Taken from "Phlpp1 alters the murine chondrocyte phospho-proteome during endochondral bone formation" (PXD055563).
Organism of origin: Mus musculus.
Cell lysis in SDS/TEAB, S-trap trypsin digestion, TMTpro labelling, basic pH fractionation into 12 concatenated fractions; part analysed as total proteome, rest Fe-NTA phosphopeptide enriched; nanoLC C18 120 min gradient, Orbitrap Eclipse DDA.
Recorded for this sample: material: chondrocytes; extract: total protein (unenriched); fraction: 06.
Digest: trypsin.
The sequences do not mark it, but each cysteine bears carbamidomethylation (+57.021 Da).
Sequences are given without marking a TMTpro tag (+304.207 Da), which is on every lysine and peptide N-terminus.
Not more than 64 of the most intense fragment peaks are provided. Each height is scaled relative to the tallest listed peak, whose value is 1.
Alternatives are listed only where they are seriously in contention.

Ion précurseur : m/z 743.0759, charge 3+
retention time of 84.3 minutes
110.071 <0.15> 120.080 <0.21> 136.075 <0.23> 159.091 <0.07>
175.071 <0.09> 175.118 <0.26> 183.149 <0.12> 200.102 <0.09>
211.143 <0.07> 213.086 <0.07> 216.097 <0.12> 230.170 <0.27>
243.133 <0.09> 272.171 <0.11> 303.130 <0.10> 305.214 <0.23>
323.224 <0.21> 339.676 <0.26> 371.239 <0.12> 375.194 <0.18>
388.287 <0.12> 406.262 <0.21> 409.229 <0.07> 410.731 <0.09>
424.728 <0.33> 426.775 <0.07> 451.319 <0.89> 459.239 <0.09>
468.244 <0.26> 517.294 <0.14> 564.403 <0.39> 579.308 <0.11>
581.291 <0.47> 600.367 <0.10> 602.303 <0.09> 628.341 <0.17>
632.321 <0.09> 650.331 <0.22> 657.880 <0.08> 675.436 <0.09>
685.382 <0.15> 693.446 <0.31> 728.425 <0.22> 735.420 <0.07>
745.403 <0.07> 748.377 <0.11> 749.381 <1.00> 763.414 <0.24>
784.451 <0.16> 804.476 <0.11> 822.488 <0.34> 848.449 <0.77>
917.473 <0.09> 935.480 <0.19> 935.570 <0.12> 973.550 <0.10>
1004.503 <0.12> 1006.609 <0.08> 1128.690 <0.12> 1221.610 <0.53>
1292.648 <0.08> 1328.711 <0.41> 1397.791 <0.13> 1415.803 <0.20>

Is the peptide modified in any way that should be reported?
Yes. Present: oxidation on M1.

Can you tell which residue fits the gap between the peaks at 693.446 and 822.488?
Gap 129.042: glutamate (E), residue mass 129.043.

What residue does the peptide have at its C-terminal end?
K, that is, lysine.

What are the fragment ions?
175.071: int SS, 200.102: int QA, 216.097: int SQ, 243.133: int IE, 303.130: int SSQ, 305.214: cleaved tag, 451.319: y1, 517.294: y12(3+), 564.403: y2, 581.291: b2, 675.436: y3-18, 685.382: b4-64, 693.446: y3, 749.381: b4, 784.451: b5-64, 804.476: y4-18, 822.488: y4, 848.449: b5, 917.473: b6-18, 935.480: b6, 935.570: y5, 1004.503: b7-18, 1006.609: y6, 1221.610: b9, 1292.648: b10

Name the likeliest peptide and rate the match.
{"M[+15.9949]EPAVSSQAAIEELK": "high, 99%"}